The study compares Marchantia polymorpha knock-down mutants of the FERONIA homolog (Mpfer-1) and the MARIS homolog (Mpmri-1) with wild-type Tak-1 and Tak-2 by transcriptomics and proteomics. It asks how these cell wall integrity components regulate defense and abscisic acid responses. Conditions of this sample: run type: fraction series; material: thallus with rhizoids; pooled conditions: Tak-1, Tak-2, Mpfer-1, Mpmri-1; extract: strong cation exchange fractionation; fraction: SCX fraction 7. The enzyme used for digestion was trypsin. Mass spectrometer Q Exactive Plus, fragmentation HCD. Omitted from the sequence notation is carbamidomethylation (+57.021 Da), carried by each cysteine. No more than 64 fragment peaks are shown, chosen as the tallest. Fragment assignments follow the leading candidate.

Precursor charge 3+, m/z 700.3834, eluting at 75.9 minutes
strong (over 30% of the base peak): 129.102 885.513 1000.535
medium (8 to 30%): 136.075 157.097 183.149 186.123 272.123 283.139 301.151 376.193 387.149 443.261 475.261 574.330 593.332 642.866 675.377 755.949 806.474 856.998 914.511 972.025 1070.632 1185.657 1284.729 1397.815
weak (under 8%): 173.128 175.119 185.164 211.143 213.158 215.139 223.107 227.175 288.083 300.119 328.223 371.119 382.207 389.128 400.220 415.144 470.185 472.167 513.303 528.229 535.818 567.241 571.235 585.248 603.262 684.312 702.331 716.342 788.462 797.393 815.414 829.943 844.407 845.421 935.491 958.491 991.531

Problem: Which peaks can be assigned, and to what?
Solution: 175.119 is y1; 376.193 is y3; 475.261 is y4; 574.330 is y5; 675.377 is y6; 788.462 is y7; 885.513 is y8; 443.261 is y8++; 1070.632 is y10; 535.818 is y10++; 1185.657 is y11; 593.332 is y11++; 1284.729 is y12; 642.866 is y12++; 1397.815 is y13; 755.949 is y14++; 806.474 is y15++; 856.998 is y16++; 914.511 is y17++; 972.025 is y18++; 1000.535 is y19++; 157.097 is b2; 272.123 is b3; 387.149 is b4; 702.331 is b7; 815.414 is b8; 991.531 is y19-H2O++; 470.185 is b5-H2O; 571.235 is b6-H2O; 129.102 is a2; 183.149 is internal PI-CO; 185.164 is internal LV-CO; 186.123 is internal GK; 211.143 is internal PI; 213.158 is internal LV; 215.139 is internal TL; 227.175 is internal LL; 288.083 is internal GDD; 301.151 is internal DGK; 328.223 is internal TLL; 389.128 is internal GDDT; 400.220 is internal VDGK

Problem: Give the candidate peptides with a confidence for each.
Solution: VGDDTTLLVDGKPITVVSNR
Certainty: near certain, 99%
Could also be: none in contention